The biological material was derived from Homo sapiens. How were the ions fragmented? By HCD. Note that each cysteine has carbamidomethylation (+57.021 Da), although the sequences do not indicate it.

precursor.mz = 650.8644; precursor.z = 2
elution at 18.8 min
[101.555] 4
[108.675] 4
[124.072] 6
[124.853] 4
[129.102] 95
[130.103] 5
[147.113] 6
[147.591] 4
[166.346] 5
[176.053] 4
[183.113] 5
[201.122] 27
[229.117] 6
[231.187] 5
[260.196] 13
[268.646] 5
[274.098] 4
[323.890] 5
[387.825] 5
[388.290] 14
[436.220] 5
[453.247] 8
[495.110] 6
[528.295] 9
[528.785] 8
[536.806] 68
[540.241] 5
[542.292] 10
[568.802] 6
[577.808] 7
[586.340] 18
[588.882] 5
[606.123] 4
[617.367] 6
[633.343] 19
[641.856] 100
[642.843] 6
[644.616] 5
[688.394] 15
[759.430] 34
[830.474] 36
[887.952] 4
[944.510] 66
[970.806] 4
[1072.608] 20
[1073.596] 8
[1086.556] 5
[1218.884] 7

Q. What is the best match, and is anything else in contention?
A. EVKNAAANDKLK
P(correct): 99%

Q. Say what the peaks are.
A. precursor-H2O(2+) 641.86, y1-H2O 129.10, y10(2+) 536.81, y9 944.51, y8 830.47, y7 759.43, a2 201.12, y10 1072.61, y11(2+) 586.34, y6 688.39, y3 388.29, y2 260.20, b5 542.29, y10-NH3(2+) 528.30, b4-H2O 453.25, b11(2+) 577.81, b2 229.12, y1 147.11, b11-H2O(2+) 568.80, y1-H2O M+1 130.10

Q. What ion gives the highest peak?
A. The peak at m/z 641.856 is assigned to precursor-H2O(2+), which represents the whole peptide after loss of water.

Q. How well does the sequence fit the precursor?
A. Calc. m/z 650.8646, error -0.3 ppm.

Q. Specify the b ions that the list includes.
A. b2, b5 and b11.

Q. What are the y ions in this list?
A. y1, y2, y3, y6, y7, y8, y9, y10 and y11.